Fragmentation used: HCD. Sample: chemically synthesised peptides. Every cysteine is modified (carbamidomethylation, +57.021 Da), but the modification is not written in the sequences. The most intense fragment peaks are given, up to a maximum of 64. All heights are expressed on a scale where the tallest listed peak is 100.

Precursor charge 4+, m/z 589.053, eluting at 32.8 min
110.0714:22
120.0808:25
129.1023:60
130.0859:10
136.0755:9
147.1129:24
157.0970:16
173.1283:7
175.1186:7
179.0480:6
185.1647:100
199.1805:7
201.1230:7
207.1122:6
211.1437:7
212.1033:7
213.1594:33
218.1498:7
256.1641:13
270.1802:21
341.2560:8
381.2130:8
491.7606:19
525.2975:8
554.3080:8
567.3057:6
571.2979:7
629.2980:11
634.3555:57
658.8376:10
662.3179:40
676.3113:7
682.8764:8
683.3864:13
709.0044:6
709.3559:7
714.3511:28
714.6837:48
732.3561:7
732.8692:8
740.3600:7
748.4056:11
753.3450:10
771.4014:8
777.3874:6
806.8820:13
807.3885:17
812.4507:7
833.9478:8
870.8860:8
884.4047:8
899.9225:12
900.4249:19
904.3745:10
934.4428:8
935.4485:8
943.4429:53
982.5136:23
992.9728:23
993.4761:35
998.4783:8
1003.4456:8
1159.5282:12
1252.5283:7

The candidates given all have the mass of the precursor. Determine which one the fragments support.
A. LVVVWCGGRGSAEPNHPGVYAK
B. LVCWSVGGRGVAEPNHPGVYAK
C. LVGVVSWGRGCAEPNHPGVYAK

The peptide is LVGVVSWGRGCAEPNHPGVYAK (C). Ion matches (b and y): 9 for A, 9 for B and 15 for C.

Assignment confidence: high
Peaks accounted for:
147.1129: y1+ +K
218.1498: y2+ +A
381.2130: y3+ +Y
634.3555: y6+ +PGV
982.5136: y9+ +PNH
491.7606: y9++
806.8820: y15++
899.9225: y16++ +W
943.4429: y17++ +S
629.2980: y17+++
992.9728: y18++ +V
662.3179: y18+++
714.3511: y20+++ +GV
213.1594: b2+ +LV
270.1802: b3+ +G
129.1023: y1-H2O+
130.0859: y1-NH3+
201.1230: y2-NH3+
934.4428: y17-H2O++
900.4249: b17-NH3++
185.1647: a2+
157.0970: internal VG
212.1033: internal PN
256.1641: internal VGV
110.0714: immonium H
136.0755: immonium Y
714.6837: y20+++ isotope
807.3885: y15++ isotope
993.4761: y18++ isotope